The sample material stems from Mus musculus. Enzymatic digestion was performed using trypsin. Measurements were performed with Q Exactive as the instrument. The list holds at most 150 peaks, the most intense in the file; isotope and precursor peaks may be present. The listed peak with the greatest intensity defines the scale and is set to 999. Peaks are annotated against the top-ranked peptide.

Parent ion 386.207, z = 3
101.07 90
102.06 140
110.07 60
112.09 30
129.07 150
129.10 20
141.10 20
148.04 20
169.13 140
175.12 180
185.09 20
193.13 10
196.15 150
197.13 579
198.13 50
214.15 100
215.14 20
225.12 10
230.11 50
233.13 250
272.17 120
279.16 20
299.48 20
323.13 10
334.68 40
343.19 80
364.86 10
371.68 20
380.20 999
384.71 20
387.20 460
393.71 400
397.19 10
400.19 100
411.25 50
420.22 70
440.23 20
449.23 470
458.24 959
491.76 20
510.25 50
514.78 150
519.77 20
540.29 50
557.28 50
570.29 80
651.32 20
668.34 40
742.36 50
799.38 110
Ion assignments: 175.12 (y1 +R), 272.17 (y2 +P), 279.16 (y4²⁺ +ER), 343.19 (y5²⁺ +Q), 393.71 (y6²⁺ +T), 458.24 (y7²⁺ +E), 514.78 (y8²⁺ +I), 491.76 (b8²⁺), 411.25 (y3-NH3), 540.29 (y4-NH3), 668.34 (y5-NH3), 334.68 (y5-NH3²⁺), 449.23 (y7-H2O²⁺), 225.12 (b2-NH3), 101.07 (a1), 214.15 (a2), 380.20 (p-H2O³⁺), 230.11 (internal TQ), 102.06 (imm. E), 112.09 (imm. R-NH3)
Peptide call: QIETQERPR (0.99)
Modified residues: none
Calculated mass: 1155.5996 Da
Bond coverage: 7 of 8
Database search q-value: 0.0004
Source protein: Spectrin beta chain, erythrocytic (Sptb, P15508)
Location: 1916-1924
Measured neutral mass: 1155.599 Da
Residues whose order the peaks leave open: E6-R7